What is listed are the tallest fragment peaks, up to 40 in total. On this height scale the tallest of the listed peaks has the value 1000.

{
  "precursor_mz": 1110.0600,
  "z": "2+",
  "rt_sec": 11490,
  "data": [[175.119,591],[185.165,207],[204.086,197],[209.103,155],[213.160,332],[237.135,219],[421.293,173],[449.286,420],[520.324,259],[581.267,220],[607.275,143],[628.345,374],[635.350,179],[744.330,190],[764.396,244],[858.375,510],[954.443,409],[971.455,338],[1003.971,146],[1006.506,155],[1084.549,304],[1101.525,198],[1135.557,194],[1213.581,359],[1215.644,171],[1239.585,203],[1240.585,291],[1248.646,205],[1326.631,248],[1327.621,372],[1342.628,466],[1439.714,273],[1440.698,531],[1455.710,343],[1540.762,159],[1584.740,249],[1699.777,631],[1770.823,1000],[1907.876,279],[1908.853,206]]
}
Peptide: IVVHADELEELINYYQDR (almost certain)
Modified residues: none
Elemental formula: C99H151N25O33
Taxon: Homo sapiens
Neutral mass: 2218.105 Da
Interpreted peaks: 175.119 y1+, 581.267 y4+, 744.330 y5+, 858.375 y6+, 971.455 y7+, 1084.549 y8+, 1213.581 y9+, 1342.628 y10+, 1455.710 y11+, 1584.740 y12+, 1699.777 y13+, 1770.823 y14+, 1907.876 y15+, 954.443 y15++, 1003.971 y16++, 213.160 b2+, 449.286 b4+, 520.324 b5+, 635.350 b6+, 764.396 b7+, 1135.557 b10+, 1248.646 b11+, 185.165 a2+, 421.293 a4+, 209.103 internal HA, 237.135 internal VH

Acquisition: Species sampled: Homo sapiens. Sample conditions: strain: OVISE; material: cultured cells; genotype: ARID1A mutant with tet-inducible wild-type ARID1A; treatment: doxycycline (ARID1A induction); dose: 1 µg/ml; time: 96 h; medium: RPMI 1640 with 10% fetal calf serum. How were the ions fragmented? By HCD.